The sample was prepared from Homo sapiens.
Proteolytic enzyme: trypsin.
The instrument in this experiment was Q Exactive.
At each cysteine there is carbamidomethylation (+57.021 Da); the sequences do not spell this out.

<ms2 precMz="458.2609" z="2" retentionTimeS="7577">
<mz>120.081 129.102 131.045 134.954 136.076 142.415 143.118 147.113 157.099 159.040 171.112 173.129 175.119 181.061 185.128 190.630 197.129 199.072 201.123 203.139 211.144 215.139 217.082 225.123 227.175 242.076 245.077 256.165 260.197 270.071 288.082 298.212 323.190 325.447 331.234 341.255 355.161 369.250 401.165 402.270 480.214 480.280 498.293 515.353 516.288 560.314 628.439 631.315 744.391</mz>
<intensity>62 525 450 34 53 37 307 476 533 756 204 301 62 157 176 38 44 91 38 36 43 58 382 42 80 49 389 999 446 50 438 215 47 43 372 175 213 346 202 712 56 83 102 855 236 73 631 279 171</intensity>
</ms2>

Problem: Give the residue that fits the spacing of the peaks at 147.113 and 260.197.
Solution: Observed 113.084, residue mass 113.084, matched to leucine or isoleucine (L/I).

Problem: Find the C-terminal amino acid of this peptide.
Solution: That is lysine (K).

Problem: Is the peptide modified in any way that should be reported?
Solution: Yep: carbamylation on the N-terminus.

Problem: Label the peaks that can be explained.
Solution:
y(1)-H2O 129.102
a(1) 131.045
y(1) 147.113
b(1) 159.040
internal LA 185.128
internal LL 227.175
internal LAA 256.165
y(2) 260.197
b(2)-H2O 270.071
b(2) 288.082
internal LLA 298.212
y(3) 331.234
internal LLAA 369.250
b(3) 401.165
y(4) 402.270
y(5) 515.353
y(6) 628.439

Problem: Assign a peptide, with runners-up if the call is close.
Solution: [Carbamyl]-DELLAAIK 85%

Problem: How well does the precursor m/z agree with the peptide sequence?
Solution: Referenced to the computed m/z of 458.2609, the error is -0.1 ppm.

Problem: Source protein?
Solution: Collagen alpha-1(XII) chain (COL12A1, Q99715), residues 201 to 208.